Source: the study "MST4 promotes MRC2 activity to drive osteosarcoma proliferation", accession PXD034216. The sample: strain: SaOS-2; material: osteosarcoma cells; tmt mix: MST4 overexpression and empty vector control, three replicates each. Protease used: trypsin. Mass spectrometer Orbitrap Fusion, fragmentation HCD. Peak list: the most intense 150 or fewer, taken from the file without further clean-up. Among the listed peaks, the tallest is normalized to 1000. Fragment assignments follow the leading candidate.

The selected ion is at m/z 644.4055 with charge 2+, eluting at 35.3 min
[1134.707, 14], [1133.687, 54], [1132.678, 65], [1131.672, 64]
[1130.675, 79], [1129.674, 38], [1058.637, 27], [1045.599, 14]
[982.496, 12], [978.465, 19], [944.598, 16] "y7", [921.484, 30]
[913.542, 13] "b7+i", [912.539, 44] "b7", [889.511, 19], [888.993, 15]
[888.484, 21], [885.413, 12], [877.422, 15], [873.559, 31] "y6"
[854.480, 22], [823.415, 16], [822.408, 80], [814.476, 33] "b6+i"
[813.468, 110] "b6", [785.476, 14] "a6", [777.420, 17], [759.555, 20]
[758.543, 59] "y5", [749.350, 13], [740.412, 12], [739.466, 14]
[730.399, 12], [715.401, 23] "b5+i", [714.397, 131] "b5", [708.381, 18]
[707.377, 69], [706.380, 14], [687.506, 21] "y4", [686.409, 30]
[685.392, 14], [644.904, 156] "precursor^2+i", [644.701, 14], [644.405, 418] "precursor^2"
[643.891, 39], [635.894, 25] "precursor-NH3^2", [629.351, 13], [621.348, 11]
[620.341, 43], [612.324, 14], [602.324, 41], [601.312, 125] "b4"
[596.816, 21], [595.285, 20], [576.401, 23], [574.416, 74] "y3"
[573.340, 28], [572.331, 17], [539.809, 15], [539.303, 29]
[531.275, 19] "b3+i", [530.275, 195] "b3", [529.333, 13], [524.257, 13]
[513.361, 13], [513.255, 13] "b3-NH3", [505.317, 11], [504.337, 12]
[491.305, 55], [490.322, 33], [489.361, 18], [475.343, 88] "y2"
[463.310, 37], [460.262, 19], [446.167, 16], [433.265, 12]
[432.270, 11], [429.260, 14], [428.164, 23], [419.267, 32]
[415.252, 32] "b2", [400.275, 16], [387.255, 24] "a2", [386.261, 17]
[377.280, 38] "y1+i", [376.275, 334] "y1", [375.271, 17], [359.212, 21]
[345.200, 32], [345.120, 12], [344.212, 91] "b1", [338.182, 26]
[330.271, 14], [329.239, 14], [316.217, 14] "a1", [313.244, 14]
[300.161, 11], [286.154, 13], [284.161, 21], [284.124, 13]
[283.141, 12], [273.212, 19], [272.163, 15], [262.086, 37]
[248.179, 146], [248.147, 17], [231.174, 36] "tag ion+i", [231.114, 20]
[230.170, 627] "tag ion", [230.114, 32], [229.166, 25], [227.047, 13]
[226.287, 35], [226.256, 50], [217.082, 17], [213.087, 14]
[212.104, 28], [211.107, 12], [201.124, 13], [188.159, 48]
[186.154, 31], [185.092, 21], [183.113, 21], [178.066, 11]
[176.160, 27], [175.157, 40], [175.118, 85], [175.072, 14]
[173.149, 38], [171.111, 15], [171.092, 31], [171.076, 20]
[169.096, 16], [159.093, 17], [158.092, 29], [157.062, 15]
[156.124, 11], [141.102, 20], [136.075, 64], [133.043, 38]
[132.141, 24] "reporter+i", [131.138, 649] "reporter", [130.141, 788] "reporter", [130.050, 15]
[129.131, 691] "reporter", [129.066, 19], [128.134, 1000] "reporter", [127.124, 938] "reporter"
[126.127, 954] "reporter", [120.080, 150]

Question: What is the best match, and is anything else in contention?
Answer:
1. [TMT6plex]-NADAIVVK[TMT6plex] | high, 99%

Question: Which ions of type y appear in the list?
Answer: y1, y2, y3, y4, y5, y6 and y7.

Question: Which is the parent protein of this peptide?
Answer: Staphylococcal nuclease domain-containing protein 1 (SND1, Q7KZF4), residues 352 to 359.